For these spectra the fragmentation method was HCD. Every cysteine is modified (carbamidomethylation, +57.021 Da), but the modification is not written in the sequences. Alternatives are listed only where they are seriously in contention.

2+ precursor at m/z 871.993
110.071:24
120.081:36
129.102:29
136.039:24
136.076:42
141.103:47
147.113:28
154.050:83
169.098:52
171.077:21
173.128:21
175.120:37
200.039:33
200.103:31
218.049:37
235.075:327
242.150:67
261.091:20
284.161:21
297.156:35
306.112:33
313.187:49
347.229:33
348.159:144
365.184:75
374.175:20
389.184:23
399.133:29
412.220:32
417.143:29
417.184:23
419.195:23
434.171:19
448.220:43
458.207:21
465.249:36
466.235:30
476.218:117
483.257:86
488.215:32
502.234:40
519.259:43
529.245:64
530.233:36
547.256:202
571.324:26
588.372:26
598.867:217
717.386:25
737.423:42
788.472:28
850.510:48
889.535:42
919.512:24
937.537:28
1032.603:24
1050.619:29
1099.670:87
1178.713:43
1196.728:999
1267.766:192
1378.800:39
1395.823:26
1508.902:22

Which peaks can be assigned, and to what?
129.102 (y1-H2O), 141.103 (internal-AP-CO), 147.113 (y1), 169.098 (internal-AP), 171.077 (b2-CH4SO), 200.103 (internal-QA), 235.075 (b2), 242.150 (internal-LQ), 284.161 (b3-CH4SO), 297.156 (internal-QAP), 313.187 (internal-LQA), 347.229 (y3), 348.159 (b3), 389.184 (internal-M(+15.99)LQ), 412.220 (b4-CH4SO), 448.220 (a4), 458.207 (b4-H2O), 476.218 (b4), 483.257 (b5-CH4SO), 519.259 (a5), 529.245 (b5-H2O), 530.233 (b5-NH3), 547.256 (b5), 588.372 (y5), 598.867 (y11 2+), 889.535 (y8), 1099.670 (y10), 1178.713 (y11-H2O), 1196.728 (y11), 1267.766 (y12), 1378.800 (y13-NH3), 1395.823 (y13), 1508.902 (y14)

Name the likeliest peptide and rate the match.
1. SM(+15.99)LQAPPLTSLQLSLK [confident]

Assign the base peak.
It is y11 at m/z 1196.728: the last 11 residues (PPLTSLQLSLK), charge 1+.

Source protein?
Cytoplasmic dynein 2 intermediate chain 2 (DYNC2I2, Q96EX3), residues 421 to 436.